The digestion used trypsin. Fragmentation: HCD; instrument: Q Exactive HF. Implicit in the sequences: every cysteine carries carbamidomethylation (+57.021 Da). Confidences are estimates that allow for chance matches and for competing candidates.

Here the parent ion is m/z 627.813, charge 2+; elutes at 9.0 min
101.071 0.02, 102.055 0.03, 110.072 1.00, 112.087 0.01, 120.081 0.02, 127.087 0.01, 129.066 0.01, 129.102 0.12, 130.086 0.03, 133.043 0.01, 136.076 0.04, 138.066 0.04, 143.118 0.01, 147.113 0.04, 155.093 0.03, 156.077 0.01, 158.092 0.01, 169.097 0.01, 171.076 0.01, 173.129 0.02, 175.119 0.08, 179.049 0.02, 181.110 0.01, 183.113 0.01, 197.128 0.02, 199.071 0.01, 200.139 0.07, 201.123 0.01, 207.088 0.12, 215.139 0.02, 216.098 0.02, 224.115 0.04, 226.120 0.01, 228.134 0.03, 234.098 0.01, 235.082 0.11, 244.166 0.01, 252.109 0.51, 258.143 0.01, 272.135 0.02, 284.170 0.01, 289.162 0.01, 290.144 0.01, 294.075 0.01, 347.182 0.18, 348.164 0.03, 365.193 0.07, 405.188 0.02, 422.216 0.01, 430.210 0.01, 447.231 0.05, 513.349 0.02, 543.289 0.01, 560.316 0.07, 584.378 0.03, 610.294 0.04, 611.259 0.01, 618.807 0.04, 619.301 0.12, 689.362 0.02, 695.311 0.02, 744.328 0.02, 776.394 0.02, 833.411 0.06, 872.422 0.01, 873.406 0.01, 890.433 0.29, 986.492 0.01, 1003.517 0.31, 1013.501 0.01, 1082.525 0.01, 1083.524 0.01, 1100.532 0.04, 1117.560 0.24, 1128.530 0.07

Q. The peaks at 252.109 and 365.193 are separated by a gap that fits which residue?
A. The match is leucine or isoleucine (L/I): gap 113.084, residue mass 113.084.

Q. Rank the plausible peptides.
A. {"HNLGGSEIGTNR": 0.99}

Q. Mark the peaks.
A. 110.07 -> immonium H, 252.11 -> b2, 1003.52 -> y10, 890.43 -> y9, 1117.56 -> y11, 347.18 -> b3-H2O, 619.30 -> precursor-NH3^2+, 235.08 -> b2-NH3, 175.12 -> y1, 365.19 -> b3, 560.32 -> y5, 200.14 -> internal NL-CO, 833.41 -> y8, 447.23 -> y4, 618.81 -> precursor-H2O^2+, 224.12 -> a2, 1100.53 -> y11-NH3, 102.06 -> immonium E, 228.13 -> internal NL, 776.39 -> y7, 689.36 -> y6, 216.10 -> internal TN, 405.19 -> b4-NH3, 695.31 -> b7, 272.14 -> y2-NH3, 234.10 -> b2-H2O, 422.22 -> b4, 112.09 -> immonium R-NH3, 872.42 -> y9-H2O, 986.49 -> y10-NH3, 289.16 -> y2, 158.09 -> y1-NH3, 873.41 -> y9-NH3, 543.29 -> y5-NH3